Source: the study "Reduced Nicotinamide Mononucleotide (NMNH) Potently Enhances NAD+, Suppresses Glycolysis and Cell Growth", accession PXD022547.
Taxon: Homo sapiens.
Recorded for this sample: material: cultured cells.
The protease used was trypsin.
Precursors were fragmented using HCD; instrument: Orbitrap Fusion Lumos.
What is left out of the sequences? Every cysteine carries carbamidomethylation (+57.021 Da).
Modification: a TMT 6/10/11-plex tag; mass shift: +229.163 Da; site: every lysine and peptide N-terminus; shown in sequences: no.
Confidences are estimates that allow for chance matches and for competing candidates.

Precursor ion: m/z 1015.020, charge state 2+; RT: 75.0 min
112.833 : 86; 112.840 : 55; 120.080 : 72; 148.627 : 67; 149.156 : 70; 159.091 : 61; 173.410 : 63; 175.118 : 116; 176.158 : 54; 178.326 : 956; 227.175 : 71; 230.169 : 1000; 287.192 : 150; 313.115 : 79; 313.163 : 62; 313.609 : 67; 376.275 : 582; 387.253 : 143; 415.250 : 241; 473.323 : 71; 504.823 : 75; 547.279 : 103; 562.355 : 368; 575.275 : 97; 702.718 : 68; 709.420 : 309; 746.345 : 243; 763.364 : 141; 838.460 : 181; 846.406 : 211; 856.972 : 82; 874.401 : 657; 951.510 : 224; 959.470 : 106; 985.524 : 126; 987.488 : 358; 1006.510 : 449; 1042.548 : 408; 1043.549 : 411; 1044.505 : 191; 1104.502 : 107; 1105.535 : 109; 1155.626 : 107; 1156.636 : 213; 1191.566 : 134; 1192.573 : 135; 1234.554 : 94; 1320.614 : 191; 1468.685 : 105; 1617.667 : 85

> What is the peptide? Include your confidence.
- GQCGNQIGFEFWK, probability 99%

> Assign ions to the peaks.
376.275 (y1) | 562.355 (y2) | 709.420 (y3) | 838.460 (y4) | 985.524 (y5) | 1042.548 (y6) | 1155.626 (y7) | 287.192 (b1) | 415.250 (b2) | 575.275 (b3) | 746.345 (b5) | 874.401 (b6) | 987.488 (b7) | 1044.505 (b8) | 1191.566 (b9) | 1320.614 (b10) | 387.253 (a2) | 547.279 (a3) | 846.406 (a6) | 1006.510 (precursor-NH3++) | 120.080 (imm(F)) | 159.091 (imm(W)) | 230.169 (tag ion) | 1043.549 (y6 13C) | 1192.573 (b9 13C)

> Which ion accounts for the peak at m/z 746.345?
The signal at m/z 746.345 corresponds to b5, namely the first 5 residues (GQCGN), charge 1+.

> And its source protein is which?
Tubulin gamma-2 chain (TUBG2, Q9NRH3), residues 11 to 23; number of other genes with the same peptide: 1.

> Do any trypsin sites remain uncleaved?
Zero.